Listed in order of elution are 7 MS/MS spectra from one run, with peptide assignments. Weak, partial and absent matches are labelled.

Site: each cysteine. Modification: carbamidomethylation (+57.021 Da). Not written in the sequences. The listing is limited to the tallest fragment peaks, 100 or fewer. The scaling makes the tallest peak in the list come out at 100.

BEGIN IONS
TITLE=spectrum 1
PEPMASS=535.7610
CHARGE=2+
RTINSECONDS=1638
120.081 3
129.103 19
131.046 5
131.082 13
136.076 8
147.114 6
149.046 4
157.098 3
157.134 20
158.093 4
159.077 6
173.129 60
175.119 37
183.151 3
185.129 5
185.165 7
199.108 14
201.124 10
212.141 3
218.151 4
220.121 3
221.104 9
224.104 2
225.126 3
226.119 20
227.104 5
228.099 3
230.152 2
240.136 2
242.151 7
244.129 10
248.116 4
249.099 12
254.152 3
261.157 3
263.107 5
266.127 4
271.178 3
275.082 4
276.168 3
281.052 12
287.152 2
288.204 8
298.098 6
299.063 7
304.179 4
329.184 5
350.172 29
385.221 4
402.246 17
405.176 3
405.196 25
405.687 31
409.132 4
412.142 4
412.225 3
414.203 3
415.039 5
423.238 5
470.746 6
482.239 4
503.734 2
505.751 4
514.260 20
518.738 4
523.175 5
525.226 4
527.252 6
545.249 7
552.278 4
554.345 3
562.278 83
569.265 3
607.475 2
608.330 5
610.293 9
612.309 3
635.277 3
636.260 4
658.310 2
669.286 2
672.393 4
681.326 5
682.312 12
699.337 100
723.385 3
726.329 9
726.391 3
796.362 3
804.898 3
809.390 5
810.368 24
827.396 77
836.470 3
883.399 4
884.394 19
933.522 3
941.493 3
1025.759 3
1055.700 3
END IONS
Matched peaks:
* 175.119 = y1 +R
* 288.204 = y2 +I
* 402.246 = y3 +N
* 562.278 = y4 +C
* 699.337 = y5 +H
* 350.172 = y5(2+)
* 827.396 = y6 +Q
* 414.203 = y6(2+)
* 470.746 = y7(2+) +I
* 131.046 = b1 +[+43.0058]-S
* 244.129 = b2 +I
* 158.093 = y1-NH3
* 271.178 = y2-NH3
* 385.221 = y3-NH3
* 545.249 = y4-NH3
* 682.312 = y5-NH3
* 810.368 = y6-NH3
* 405.687 = y6-NH3(2+)
* 226.119 = b2-H2O
* 527.252 = p-NH3(2+)
* 242.151 = IQ internal
* 266.127 = QH internal
* 275.082 = CN internal
* 298.098 = HC internal
* 412.142 = HCN internal
* 525.226 = HCNI internal
Candidate sequences:
1) [+43.0058]-SIQHCNIR [0.99]
Mass error: -1.2 ppm | Source protein: Fibrillin-1 (FBN1, P35555) | Measured neutral mass: 1069.507 Da

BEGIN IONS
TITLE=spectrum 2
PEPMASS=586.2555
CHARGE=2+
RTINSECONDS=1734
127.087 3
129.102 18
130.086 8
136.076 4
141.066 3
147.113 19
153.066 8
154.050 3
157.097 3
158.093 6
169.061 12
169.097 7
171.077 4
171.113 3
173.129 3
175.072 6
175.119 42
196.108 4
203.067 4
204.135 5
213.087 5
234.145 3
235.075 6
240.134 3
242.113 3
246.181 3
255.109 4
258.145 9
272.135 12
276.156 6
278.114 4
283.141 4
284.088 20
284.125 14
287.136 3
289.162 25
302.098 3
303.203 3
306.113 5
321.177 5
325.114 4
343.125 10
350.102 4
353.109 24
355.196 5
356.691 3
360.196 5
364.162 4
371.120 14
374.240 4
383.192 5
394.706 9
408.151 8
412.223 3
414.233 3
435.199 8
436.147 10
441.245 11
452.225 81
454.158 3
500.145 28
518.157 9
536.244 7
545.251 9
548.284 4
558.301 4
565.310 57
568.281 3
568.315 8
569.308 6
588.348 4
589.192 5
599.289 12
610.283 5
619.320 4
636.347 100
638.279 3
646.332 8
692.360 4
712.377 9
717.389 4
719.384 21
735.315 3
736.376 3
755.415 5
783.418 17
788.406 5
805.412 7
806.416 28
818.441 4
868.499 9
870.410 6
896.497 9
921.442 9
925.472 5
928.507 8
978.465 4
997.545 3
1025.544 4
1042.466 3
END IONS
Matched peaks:
* 175.119 = y1 +R
* 289.162 = y2 +N
* 452.225 = y3 +Y
* 565.310 = y4 +L
* 636.347 = y5 +A
* 870.410 = y7 +SM[+15.9949]
* 1042.466 = y9 +GD
* 302.098 = b3 +EGD
* 158.093 = y1-NH3
* 272.135 = y2-NH3
* 435.199 = y3-NH3
* 548.284 = y4-NH3
* 619.320 = y5-NH3
* 719.384 = y6-CH4SO
* 806.416 = y7-CH4SO
* 921.442 = y8-CH4SO
* 978.465 = y9-CH4SO
* 169.061 = b2-H2O
* 284.088 = b3-H2O
* 371.120 = b4-H2O
* 518.157 = b5-H2O
* 589.192 = b6-H2O
* 175.072 = DS-CO internal
* 203.067 = DS internal
* 235.075 = SM[+15.9949] internal
* 278.114 = YN internal
* 306.113 = SM[+15.9949]A internal
* 350.102 = DSM[+15.9949] internal
* 136.076 = immonium Y
Candidate sequences:
1) EGDSM[+15.9949]ALYNR [0.99]
Mass error: -0.9 ppm | Source protein: Ryanodine receptor 2 (RYR2, Q92736) | Measured neutral mass: 1170.496 Da

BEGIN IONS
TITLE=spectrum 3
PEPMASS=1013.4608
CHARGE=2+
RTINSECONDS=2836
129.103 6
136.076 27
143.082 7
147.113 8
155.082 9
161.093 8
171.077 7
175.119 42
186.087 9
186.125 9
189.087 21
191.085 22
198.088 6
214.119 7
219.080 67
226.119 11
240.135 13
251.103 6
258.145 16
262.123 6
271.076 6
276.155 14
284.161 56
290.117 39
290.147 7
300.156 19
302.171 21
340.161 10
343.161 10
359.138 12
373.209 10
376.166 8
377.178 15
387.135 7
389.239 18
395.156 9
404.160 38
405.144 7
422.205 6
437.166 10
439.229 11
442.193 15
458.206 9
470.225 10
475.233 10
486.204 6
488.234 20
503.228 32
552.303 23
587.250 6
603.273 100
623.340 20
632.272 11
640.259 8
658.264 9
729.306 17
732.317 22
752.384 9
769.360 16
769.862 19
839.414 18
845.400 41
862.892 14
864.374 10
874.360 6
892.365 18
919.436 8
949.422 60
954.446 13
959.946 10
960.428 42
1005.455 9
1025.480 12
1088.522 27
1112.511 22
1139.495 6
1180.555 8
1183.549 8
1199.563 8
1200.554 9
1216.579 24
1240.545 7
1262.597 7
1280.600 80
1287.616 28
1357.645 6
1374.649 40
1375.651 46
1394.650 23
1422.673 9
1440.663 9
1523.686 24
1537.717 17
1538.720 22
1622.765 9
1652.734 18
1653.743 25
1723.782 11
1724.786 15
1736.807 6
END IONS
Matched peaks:
* 175.119 = y1 +R
* 290.147 = y2 +D
* 377.178 = y3 +S
* 603.273 = y5 +PE
* 732.317 = y6 +E
* 845.400 = y7 +L
* 960.428 = y8 +D
* 1088.522 = y9 +K
* 1216.579 = y10 +Q
* 1287.616 = y11 +A
* 1374.649 = y12 +S
* 1537.717 = y13 +Y
* 769.360 = y13(2+)
* 1652.734 = y14 +D
* 1723.782 = y15 +A
* 189.087 = b2 +ST
* 302.171 = b3 +L
* 373.209 = b4 +A
* 488.234 = b5 +D
* 1180.555 = b11
* 1422.673 = b13 +LE
* 1199.563 = y10-NH3
* 171.077 = b2-H2O
* 284.161 = b3-H2O
* 470.225 = b5-H2O
* 161.093 = a2
* 300.156 = LAD internal
* 437.166 = ADYS internal
* 136.076 = immonium Y
* 769.862 = y13(2+) 13C
* 1375.651 = y12 13C
* 1538.720 = y13 13C
* 1653.743 = y14 13C
* 1724.786 = y15 13C
Candidate sequences:
1) STLADYSAQKDLEPESDR selected as M+1 [0.90]
Source protein: Apoptotic chromatin condensation inducer in the nucleus (ACIN1, Q9UKV3) | Measured neutral mass: 2024.907 Da (M+1 peak)
Probable second peptide in the scan: M[+15.9949]AANVENPASADSEAYIEK, 2+, precursor 1013.46. Ions: y1 147.113, b2 219.080, y2 276.155, b3 290.117, y3 389.239, b4 404.160, b5 503.228, y4 552.303, y5 623.340, b6 632.272, y6 752.384, y7 839.414, y8 954.446, y9 1025.480, y10 1112.511, y11 1183.549, y12 1280.600, y13 1394.650, y14 1523.686, y15 1622.765, y16 1736.807

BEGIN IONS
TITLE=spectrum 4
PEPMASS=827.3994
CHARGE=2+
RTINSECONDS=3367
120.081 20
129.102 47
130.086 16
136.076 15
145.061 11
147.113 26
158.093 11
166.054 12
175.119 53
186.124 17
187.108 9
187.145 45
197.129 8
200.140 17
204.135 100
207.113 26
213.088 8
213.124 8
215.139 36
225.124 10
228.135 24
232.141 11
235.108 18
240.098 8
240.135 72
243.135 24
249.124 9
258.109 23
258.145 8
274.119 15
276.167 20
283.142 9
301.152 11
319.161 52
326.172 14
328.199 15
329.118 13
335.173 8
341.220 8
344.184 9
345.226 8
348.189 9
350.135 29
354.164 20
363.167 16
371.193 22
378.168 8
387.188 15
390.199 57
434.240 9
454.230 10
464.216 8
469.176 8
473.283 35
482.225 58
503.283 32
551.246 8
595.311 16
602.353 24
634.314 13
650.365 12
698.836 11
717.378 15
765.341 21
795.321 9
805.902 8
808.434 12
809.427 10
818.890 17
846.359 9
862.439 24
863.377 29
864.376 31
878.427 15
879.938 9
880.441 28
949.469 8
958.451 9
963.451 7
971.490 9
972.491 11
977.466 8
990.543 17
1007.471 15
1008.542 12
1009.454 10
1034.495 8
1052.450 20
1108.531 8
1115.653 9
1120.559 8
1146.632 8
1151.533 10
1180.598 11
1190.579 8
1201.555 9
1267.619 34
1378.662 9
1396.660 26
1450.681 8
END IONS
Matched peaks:
* 147.113 = y1 +K
* 204.135 = y2 +G
* 319.161 = y3 +D
* 390.199 = y4 +A
* 503.283 = y5 +I
* 602.353 = y6 +V
* 717.378 = y7 +D
* 880.441 = y8 +Y
* 1008.542 = y9 +K
* 1180.598 = y11 +GD
* 1267.619 = y12 +S
* 634.314 = y12(2+)
* 1396.660 = y13 +E
* 698.836 = y13(2+)
* 145.061 = b1 +[+43.0058]-T
* 258.145 = b2 +L
* 387.188 = b3 +E
* 1052.450 = b9
* 1151.533 = b10 +V
* 1450.681 = b13 +IAD
* 129.102 = y1-H2O
* 130.086 = y1-NH3
* 186.124 = y2-H2O
* 187.108 = y2-NH3
* 301.152 = y3-H2O
* 862.439 = y8-H2O
* 1378.662 = y13-H2O
* 240.135 = b2-H2O
* 818.890 = p-NH3(2+)
* 378.168 = YDV internal
* 464.216 = GDKY internal
* 136.076 = immonium Y
Candidate sequences:
1) [+43.0058]-TLESGDKYDVIADGK [0.99]
Mass error: -3.1 ppm | Source protein: Titin (TTN, Q8WZ42) | Measured neutral mass: 1652.784 Da

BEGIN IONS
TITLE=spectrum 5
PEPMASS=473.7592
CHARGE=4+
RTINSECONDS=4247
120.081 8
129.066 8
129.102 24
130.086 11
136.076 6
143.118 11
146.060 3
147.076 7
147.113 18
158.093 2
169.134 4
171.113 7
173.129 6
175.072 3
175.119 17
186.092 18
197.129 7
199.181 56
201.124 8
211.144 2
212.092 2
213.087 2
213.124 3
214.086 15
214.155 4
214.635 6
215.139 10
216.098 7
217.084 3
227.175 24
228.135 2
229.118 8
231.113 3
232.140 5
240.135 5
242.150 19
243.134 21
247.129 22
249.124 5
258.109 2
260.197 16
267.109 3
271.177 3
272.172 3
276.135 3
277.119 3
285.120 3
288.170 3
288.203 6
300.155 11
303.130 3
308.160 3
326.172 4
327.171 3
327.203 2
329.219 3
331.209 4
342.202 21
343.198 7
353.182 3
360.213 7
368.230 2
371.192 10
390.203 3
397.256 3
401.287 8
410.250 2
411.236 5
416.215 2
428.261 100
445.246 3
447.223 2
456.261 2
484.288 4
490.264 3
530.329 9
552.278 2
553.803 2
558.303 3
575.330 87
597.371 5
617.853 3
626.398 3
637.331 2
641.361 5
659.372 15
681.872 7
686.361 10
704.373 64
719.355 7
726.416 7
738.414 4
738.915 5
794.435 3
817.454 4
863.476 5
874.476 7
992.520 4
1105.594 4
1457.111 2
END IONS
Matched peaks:
* 147.113 = y1 +K
* 260.197 = y2 +L
* 397.256 = y3 +H
* 484.288 = y4 +S
* 597.371 = y5 +I
* 726.416 = y6 +E
* 863.476 = y7 +H
* 992.520 = y8 +E
* 1105.594 = y9 +L
* 681.872 = y11(2+) +EK
* 738.414 = y12(2+) +I
* 201.124 = b2 +LS
* 129.102 = y1-H2O
* 130.086 = y1-NH3
* 173.129 = a2
* 738.915 = y12(2+) 13C
Candidate sequences:
1) LSSQ[+0.9840]IEKLEHEISHLK [0.65]
2) LSSQIEKLEHEISHLK selected as M+1 [0.25]
Source protein: Nucleoprotein TPR (TPR, P12270) | Measured neutral mass: 1891.008 Da

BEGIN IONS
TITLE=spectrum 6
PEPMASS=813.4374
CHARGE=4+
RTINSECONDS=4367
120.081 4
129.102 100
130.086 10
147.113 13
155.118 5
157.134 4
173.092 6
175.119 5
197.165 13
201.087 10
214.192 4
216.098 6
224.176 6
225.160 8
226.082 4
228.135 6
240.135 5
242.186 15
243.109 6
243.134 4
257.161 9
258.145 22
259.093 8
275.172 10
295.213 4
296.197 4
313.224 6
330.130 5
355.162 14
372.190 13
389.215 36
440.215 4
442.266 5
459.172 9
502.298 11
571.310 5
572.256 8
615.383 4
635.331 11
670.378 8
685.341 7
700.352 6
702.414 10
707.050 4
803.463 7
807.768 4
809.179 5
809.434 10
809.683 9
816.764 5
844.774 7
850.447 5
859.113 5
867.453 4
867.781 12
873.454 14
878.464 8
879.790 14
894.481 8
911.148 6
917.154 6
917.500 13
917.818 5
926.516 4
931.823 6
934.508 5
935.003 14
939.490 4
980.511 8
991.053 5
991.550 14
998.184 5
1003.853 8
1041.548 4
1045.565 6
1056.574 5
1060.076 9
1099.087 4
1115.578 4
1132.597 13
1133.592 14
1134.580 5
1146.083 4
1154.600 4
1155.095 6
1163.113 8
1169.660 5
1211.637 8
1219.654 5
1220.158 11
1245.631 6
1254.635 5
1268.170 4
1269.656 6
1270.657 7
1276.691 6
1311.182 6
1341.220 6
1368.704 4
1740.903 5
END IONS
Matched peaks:
* 147.113 = y1 +K
* 275.172 = y2 +Q
* 389.215 = y3 +N
* 502.298 = y4 +I
* 615.383 = y5 +L
* 702.414 = y6 +S
* 803.463 = y7 +T
* 917.500 = y8 +N
* 1045.565 = y9 +Q
* 1132.597 = y10 +S
* 1269.656 = y11 +H
* 635.331 = y11(2+)
* 1163.113 = y20(2+)
* 1219.654 = y21(2+) +I
* 1003.853 = y26(3+)
* 1041.548 = y27(3+) +L
* 242.186 = b2 +KL
* 313.224 = b3 +A
* 442.266 = b4 +E
* 571.310 = b5 +Q[+0.9840]
* 700.352 = b6 +E
* 926.516 = b8 +LI
* 878.464 = b15(2+)
* 935.003 = b16(2+) +L
* 991.550 = b17(2+) +L
* 1060.076 = b18(2+) +H
* 707.050 = b18(3+)
* 816.764 = b21(3+) +SQN
* 850.447 = b22(3+) +T
* 917.154 = b24(3+) +SL
* 129.102 = y1-H2O
* 130.086 = y1-NH3
* 257.161 = y2-H2O
* 258.145 = y2-NH3
* 372.190 = y3-NH3
* 1115.578 = y10-NH3
* 1154.600 = y20-NH3(2+)
* 224.176 = b2-H2O
* 225.160 = b2-NH3
* 295.213 = b3-H2O
* 296.197 = b3-NH3
* 214.192 = a2
* 809.179 = p-NH3(4+)
* 173.092 = AE-CO internal
* 201.087 = AE internal
* 216.098 = SQ internal
* 228.135 = VQ internal
* 243.109 = QN internal
* 243.134 = EL internal
* 259.093 = EQ[+0.9840] internal
* 330.130 = AEQ[+0.9840] internal
* 459.172 = AEQ[+0.9840]E internal
* 809.434 = p-NH3(4+) 13C
* 809.683 = p-NH3(4+) 13C2
* 1133.592 = y10 13C
* 1155.095 = y20-NH3(2+) 13C
* 1220.158 = y21(2+) 13C
* 1270.657 = y11 13C
Candidate sequences:
1) KLAEQ[+0.9840]ELIETSERVQLLHSQNTSLINQK [0.98]
Mass error: +0.0 ppm | Measured neutral mass: 3249.720 Da

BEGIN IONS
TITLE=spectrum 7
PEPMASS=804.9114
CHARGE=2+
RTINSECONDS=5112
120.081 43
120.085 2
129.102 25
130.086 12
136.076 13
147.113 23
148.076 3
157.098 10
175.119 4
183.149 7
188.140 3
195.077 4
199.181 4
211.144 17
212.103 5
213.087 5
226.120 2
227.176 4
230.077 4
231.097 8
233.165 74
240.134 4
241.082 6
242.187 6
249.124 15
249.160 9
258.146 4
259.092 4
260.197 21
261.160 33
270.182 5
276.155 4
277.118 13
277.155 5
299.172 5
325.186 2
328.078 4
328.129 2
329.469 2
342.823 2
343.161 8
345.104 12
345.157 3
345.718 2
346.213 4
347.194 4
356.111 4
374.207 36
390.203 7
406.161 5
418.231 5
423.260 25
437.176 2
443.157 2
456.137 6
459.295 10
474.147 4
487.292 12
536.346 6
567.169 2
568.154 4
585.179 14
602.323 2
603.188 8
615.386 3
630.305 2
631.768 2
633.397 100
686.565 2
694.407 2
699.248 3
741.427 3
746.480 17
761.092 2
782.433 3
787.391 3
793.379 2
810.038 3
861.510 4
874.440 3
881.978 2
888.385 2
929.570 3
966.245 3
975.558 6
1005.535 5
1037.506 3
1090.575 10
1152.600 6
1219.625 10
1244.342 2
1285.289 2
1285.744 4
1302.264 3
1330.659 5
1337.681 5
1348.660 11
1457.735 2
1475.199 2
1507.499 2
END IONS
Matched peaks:
* 147.113 = y1 +K
* 260.197 = y2 +L
* 423.260 = y3 +Y
* 536.346 = y4 +L
* 633.397 = y5 +P
* 746.480 = y6 +I
* 861.510 = y7 +D
* 975.558 = y8 +N
* 1090.575 = y9 +D
* 1219.625 = y10 +E
* 1348.660 = y11 +Q[+0.9840]
* 261.160 = b2 +LF
* 390.203 = b3 +Q[+0.9840]
* 129.102 = y1-H2O
* 130.086 = y1-NH3
* 242.187 = y2-H2O
* 1330.659 = y11-H2O
* 233.165 = a2
* 183.149 = IP-CO internal
* 211.144 = IP internal
* 230.077 = DN internal
* 231.097 = Q[+0.9840]E-CO internal
* 241.082 = Q[+0.9840]E-H2O internal
* 249.124 = FQ[+0.9840]-CO internal
* 249.160 = LY-CO internal
* 259.092 = Q[+0.9840]E internal
* 277.118 = FQ[+0.9840] internal
* 277.155 = LY internal
* 343.161 = NDI internal
* 345.104 = DND internal
* 374.207 = PLY internal
* 406.161 = FQ[+0.9840]E internal
* 474.147 = EDND internal
* 487.292 = IPLY internal
* 120.081 = immonium F
* 136.076 = immonium Y
Candidate sequences:
1) LFQ[+0.9840]EDNDIPLYLK [0.99]
Mass error: -0.0 ppm | Source protein: Cytochrome c oxidase subunit 7A1, mitochondrial (COX7A1, P24310) | Measured neutral mass: 1607.808 Da

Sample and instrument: Sample source (organism): Homo sapiens. The sample: clinical group: histologically normal; time: fetal; material: heart; extract: basic reversed-phase peptide fractionation; method: basic reversed-phase fractionation, LTQ Orbitrap Elite; fraction: 04. The digesting enzyme was trypsin. Peptide fragmentation: HCD.